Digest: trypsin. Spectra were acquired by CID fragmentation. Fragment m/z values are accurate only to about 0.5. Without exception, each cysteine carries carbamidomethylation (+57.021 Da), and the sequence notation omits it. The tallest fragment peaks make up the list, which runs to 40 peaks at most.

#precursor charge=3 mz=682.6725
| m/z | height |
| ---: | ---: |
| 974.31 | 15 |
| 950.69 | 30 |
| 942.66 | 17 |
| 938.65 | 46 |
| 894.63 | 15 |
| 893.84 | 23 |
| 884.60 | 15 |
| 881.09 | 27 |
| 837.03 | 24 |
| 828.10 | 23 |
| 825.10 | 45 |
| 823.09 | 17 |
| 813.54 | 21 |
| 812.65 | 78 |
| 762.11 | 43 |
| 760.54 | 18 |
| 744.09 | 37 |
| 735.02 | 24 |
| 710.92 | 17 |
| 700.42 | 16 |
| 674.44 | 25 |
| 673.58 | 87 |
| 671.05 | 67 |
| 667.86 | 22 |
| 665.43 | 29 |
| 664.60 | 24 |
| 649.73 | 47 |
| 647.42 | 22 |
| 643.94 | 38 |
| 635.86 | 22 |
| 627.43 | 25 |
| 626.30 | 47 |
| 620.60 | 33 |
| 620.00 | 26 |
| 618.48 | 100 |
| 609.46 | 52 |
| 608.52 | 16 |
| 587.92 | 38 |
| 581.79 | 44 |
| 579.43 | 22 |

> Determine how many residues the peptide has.
17 amino acid residues.

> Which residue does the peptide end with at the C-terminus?
Lysine [K].

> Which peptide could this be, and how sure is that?
VADHTFSRNELESWLNK
Assignment confidence: 0.99

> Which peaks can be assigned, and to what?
{"y5": 647.42, "y12++": 762.11, "y13++": 812.65, "y14++": 881.09, "y14+++": 587.92, "y15++": 938.65, "y15+++": 626.30, "y16++": 974.31, "y16+++": 649.73, "b10++": 579.43, "b12++": 700.42, "b13++": 744.09, "b14++": 837.03, "b16++": 950.69, "b13-H2O++": 735.02, "b15-H2O++": 884.60, "b11++ or y10-H2O++": 635.86}

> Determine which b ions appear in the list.
b10, b12, b13, b14 and b16.

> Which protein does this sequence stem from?
3-dehydroquinate synthase (aroB, P31102), residues 339 to 355.

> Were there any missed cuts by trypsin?
1, namely after R8.